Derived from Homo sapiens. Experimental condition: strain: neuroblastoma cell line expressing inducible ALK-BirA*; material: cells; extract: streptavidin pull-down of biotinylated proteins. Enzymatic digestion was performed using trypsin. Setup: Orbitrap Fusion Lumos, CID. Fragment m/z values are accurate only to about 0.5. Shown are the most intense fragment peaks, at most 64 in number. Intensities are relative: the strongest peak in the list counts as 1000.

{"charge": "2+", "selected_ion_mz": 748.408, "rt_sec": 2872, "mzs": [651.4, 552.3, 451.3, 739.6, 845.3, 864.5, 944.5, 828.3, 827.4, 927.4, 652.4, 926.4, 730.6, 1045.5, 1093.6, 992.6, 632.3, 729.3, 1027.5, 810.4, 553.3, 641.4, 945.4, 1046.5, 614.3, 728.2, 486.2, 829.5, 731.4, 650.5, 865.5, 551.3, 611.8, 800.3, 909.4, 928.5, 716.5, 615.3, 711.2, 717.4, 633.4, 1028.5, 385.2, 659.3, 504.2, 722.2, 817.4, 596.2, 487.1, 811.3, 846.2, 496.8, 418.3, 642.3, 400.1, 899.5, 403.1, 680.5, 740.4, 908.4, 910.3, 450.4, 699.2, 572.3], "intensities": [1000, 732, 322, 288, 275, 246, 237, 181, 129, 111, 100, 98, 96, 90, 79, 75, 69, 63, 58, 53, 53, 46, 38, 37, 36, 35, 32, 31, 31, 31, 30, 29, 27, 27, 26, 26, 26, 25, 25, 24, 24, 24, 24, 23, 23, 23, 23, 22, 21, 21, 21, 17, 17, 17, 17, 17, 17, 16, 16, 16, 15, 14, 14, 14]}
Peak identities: {"451.3": "y1 +K[+304.2071]", "552.3": "y2 +T", "651.4": "y3 +V", "864.5": "y5 +NV", "992.6": "y6 +Q", "1093.6": "y7 +T", "611.8": "y8^2+ +E", "403.1": "b3 +WSE", "504.2": "b4 +T", "632.3": "b5 +Q", "845.3": "b7 +NV", "944.5": "b8 +V", "1045.5": "b9 +T", "385.2": "b3-H2O", "486.2": "b4-H2O", "614.3": "b5-H2O", "729.3": "b6-NH3", "827.4": "b7-H2O", "828.3": "b7-NH3", "926.4": "b8-H2O", "927.4": "b8-NH3", "1027.5": "b9-H2O", "817.4": "a7", "739.6": "p-H2O^2+", "553.3": "y2 13C", "652.4": "y3 13C", "829.5": "b7-NH3 13C", "846.2": "b7 13C", "865.5": "y5 13C", "928.5": "b8-NH3 13C", "945.4": "b8 13C", "1046.5": "b9 13C"}
Interpretation: WSETQNVVTK[+304.2071] (99%)
Mods: a TMTpro tag on K10
Molecular formula: C60[13C]7H107N15[15N]2O21
Theoretical neutral mass: 1494.8003 Da
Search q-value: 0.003
Species: Homo sapiens
Observed mass: 1494.801 Da
Order taken from the database: W1-S2, N6-V7